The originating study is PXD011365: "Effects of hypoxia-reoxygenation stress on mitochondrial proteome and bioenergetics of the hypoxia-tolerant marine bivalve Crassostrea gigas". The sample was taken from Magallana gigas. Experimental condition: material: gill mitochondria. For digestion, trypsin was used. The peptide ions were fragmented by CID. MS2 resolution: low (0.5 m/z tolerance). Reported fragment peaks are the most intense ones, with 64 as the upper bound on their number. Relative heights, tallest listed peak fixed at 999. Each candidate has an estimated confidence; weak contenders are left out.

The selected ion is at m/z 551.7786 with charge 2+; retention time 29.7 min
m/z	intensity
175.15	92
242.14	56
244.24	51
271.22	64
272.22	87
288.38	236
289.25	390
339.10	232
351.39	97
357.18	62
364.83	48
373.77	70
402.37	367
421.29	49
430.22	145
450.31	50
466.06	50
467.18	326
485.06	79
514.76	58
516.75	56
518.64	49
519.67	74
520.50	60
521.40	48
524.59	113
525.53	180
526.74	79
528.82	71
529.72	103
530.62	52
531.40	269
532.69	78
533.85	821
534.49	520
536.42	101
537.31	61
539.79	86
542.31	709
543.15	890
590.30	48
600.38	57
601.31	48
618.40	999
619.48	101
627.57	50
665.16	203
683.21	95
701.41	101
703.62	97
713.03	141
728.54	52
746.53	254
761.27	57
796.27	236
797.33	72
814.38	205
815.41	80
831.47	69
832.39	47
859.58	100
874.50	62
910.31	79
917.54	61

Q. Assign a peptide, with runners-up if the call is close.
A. ENLQSEINR
Confidence in the match: 99%

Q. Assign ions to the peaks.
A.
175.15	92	y1
242.14	56	none
244.24	51	b2
271.22	64	y2-H2O
272.22	87	y2-NH3
288.38	236	none
289.25	390	y2
339.10	232	none
351.39	97	none
357.18	62	b3
364.83	48	none
373.77	70	y6^2
402.37	367	y3
421.29	49	none
430.22	145	none
450.31	50	none
466.06	50	none
467.18	326	none
485.06	79	none
514.76	58	none
516.75	56	none
518.64	49	none
519.67	74	none
520.50	60	none
521.40	48	none
524.59	113	none
525.53	180	none
526.74	79	none
528.82	71	none
529.72	103	none
530.62	52	none
531.40	269	y4
532.69	78	none
533.85	821	none
534.49	520	none
536.42	101	none
537.31	61	none
539.79	86	none
542.31	709	none
543.15	890	precursor-H2O^2
590.30	48	none
600.38	57	y5-H2O
601.31	48	none
618.40	999	y5
619.48	101	y5+i
627.57	50	none
665.16	203	none
683.21	95	none
701.41	101	b6
703.62	97	none
713.03	141	none
728.54	52	y6-H2O
746.53	254	y6
761.27	57	none
796.27	236	none
797.33	72	none
814.38	205	b7
815.41	80	b7+i
831.47	69	none
832.39	47	none
859.58	100	y7
874.50	62	none
910.31	79	none
917.54	61	none

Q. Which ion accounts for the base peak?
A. mz=618.40; ion=y5; description=the last 5 residues (SEINR), charge 1+

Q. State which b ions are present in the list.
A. b2, b3, b6 and b7.

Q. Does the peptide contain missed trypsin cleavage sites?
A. Zero missed sites.

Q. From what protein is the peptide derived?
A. Rootletin-like coiled-coil domain-containing protein (A0A8W8K042), residues 989 to 997; number of other genes with the same peptide: 1.